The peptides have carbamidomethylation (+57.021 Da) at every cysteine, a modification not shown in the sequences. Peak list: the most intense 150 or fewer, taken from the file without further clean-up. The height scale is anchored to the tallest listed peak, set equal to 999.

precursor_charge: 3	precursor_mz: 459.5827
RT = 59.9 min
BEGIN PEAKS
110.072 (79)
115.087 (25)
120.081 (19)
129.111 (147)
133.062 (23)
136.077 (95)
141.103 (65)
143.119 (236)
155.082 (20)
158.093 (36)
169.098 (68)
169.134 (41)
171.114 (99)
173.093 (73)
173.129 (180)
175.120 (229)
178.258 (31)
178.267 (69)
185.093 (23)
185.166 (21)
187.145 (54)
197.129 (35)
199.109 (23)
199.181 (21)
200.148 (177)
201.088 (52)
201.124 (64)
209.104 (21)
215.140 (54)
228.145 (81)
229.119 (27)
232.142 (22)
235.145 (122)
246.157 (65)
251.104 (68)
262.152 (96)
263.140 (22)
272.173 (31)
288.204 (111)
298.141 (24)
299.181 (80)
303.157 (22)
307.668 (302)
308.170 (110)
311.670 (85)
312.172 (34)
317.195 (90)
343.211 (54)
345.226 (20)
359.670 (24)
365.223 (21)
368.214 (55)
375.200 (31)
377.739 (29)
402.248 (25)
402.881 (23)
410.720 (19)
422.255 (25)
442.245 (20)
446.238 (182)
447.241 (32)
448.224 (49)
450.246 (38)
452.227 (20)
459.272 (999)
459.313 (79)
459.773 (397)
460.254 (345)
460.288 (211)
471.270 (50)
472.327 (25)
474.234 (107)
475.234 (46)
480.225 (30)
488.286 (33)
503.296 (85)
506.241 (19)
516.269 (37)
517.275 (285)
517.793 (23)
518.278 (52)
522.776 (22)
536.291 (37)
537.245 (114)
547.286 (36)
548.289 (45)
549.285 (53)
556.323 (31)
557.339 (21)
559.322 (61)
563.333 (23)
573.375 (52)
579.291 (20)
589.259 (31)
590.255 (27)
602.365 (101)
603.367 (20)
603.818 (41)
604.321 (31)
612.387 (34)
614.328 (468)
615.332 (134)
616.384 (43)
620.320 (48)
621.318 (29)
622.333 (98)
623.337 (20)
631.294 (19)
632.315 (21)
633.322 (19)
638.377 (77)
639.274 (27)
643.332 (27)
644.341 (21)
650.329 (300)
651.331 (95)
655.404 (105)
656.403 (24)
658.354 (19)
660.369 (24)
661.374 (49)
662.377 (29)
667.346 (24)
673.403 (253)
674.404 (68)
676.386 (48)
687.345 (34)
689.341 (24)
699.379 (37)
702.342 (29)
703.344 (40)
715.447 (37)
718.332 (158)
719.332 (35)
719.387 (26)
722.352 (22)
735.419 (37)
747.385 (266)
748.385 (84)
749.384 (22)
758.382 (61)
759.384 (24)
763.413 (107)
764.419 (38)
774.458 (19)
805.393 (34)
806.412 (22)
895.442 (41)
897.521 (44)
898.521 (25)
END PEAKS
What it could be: {"AEAAHGLIPAEAAR": "99%"}
Modified residues: none | Calculated mass: 1375.7208 Da | Precursor mass error: +4.0 ppm | Protein: 3-carboxy-cis,cis-muconate cycloisomerase (pcaB, Q2K050) | Residues the ladder does not order: A1-E2
Marked peaks:
m/z 110.072: immonium H
m/z 158.093: y(1)-NH3
m/z 173.093: a(2)
m/z 175.120: y(1)
m/z 201.088: b(2)
m/z 228.145: y(2)-H2O
m/z 246.157: y(2)
m/z 298.141: internal PAE
m/z 307.668: y(6)++
m/z 308.170: y(6)++ iso1
m/z 317.195: y(3)
m/z 446.238: y(4)
m/z 447.241: y(4) iso1
m/z 452.227: a(5)
m/z 480.225: b(5)
m/z 517.275: y(5)
m/z 517.793: y(10)++
m/z 518.278: y(5) iso1
m/z 537.245: b(6)
m/z 614.328: y(6)
m/z 615.332: y(6) iso1
m/z 622.333: a(7)
m/z 623.337: a(7) iso1
m/z 632.315: b(7)-H2O
m/z 650.329: b(7)
m/z 651.331: b(7) iso1
m/z 735.419: a(8)
m/z 763.413: b(8)
m/z 764.419: b(8) iso1
m/z 897.521: y(9)
m/z 898.521: y(9) iso1

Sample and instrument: Organism: Rhizobium etli CFN 42. Cells lysed in urea/CHAPS, reduced, alkylated with IAA, ethanol-precipitated, lysines chemically acetylated, trypsin-digested, SDC removed; nano-LC-MS/MS on Orbitrap, MaxQuant label-free identification. The sample: strain: CFN42; material: bacteroids from root nodules; setting: symbiosis with Phaseolus vulgaris; time: 18 days post-inoculation. Enzyme: trypsin. MS instrument: LTQ | fragmentation: HCD.